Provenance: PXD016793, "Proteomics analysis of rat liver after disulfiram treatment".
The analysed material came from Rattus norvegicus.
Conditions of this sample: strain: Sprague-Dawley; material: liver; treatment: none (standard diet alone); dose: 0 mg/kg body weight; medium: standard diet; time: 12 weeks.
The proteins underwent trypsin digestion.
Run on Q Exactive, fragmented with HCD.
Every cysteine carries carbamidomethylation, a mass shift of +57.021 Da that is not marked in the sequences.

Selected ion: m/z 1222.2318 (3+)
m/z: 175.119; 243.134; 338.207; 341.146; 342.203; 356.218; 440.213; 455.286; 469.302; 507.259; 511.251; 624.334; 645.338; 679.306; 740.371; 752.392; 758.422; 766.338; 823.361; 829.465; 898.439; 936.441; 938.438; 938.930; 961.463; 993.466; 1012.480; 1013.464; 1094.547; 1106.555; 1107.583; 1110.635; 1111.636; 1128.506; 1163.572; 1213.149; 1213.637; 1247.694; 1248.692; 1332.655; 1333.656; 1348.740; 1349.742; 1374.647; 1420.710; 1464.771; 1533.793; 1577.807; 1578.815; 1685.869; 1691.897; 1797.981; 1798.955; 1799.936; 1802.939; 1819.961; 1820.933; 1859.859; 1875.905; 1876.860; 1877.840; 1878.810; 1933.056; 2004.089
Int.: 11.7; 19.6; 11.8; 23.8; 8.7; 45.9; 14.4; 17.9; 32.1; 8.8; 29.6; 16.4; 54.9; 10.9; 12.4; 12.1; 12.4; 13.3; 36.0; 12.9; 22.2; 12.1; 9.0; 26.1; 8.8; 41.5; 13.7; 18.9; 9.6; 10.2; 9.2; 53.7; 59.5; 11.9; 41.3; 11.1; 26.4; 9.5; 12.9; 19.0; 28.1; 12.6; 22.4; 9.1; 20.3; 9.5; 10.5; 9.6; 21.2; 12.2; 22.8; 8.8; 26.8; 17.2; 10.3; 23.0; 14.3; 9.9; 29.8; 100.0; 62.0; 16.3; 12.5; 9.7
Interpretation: GLNELDTAFMYCDGQSESILGSLGLGLGSGDCTVK - probable
PTMs: only the fixed ones; Calculated monoisotopic mass: 3663.6743 Da; Precursor error: -0.2 ppm; Bond coverage: 11 of 34; Order not shown by the fragments: G1-F9, M10-I19, G21-L23, G30-D31, C32-K35
Fragment matches: 507.259 (y(4)), 679.306 (y(6)), 766.338 (y(7)), 823.361 (y(8)), 936.441 (y(9)), 993.466 (y(10)), 1106.555 (y(11)), 1163.572 (y(12)), 1420.710 (y(15)), 1533.793 (y(16)), 961.463 (b(9))
Probably mixed in: EILLVPGNSFFVDNSAPSSFFR/2 at m/z 1222.12, with 175.119 (y(1)), 243.134 (b(2)), 356.218 (b(3)), 469.302 (b(4)), 740.371 (y(6)), 898.439 (y(8)), 1012.480 (y(9))